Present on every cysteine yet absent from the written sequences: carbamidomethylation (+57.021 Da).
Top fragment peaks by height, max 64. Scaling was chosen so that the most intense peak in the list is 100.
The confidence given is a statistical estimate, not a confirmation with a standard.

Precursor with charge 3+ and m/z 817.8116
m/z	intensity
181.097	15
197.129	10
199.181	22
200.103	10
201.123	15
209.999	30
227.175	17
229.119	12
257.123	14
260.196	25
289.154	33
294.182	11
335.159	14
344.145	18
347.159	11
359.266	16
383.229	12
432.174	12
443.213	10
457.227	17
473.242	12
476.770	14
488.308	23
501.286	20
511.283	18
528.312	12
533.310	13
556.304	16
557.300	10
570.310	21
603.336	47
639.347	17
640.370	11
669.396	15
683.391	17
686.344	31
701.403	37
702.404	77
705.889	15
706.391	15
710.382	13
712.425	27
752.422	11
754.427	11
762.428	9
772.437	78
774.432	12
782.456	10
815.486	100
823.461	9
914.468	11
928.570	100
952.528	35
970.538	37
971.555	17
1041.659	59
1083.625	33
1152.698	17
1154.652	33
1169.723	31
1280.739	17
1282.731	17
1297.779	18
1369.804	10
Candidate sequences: {"KQMLSIAPTLAQQLLLVDEVLK": "99%"}
PTMs: none | Molecular formula: C111H195N27O32S | Monoisotopic mass: 2450.4182 Da | Precursor mass error: -2.1 ppm | Matched intensity: 74% | Cleavages seen: 15 of 21 | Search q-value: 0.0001 | Protein match: Putative TCP-1 chaperonin (TGGT1_318410, A0A125YLR7) | Protein positions: 507-528 | Measured neutral mass: 2450.413 Da | Residues the ladder does not order: K1-L4, S5-I6, P8-T9, L21-K22
Annotation: 199.181 = int(LL-CO); 200.103 = int(AQ); 201.123 = int(LS); 227.175 = int(LL); 229.119 = int(EV); 257.123 = int(QQ); 260.196 = y2; 344.145 = int(VDE); 359.266 = y3; 383.229 = int(IAPT); 443.213 = int(VDEV); 457.227 = int(LVDE); 476.770 = b9-H2O^2; 488.308 = y4; 501.286 = b4; 533.310 = b10-H2O^2; 570.310 = b5-H2O; 603.336 = y5; 639.347 = int(PTLAQQ); 683.391 = b6-H2O; 701.403 = b6; 702.404 = y6; 705.889 = b13^2; 706.391 = b13^2 iso1; 754.427 = b7-H2O; 762.428 = b14^2; 772.437 = b7; 815.486 = y7; 928.570 = y8; 952.528 = b9-H2O; 970.538 = b9; 1041.659 = y9; 1083.625 = b10; 1152.698 = y10-NH3; 1154.652 = b11; 1169.723 = y10; 1280.739 = y11-NH3; 1282.731 = b12; 1297.779 = y11

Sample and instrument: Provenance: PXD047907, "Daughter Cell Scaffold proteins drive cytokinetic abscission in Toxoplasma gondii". Organism of origin: Toxoplasma gondii GT1. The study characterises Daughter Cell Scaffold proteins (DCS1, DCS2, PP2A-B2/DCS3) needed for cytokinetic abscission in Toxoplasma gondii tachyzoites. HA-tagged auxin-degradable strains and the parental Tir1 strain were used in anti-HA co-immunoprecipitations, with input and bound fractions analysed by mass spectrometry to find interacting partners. Tachyzoite lysates immunoprecipitated with anti-HA (Protein A beads); inputs urea/trypsin digested, IPs digested with iST kit (Trypsin/LysC); nanoLC C18 90 min gradient on Q Exactive HF, DDA top20 HCD. Sample details: material: tachyzoites. Cleaved with trypsin.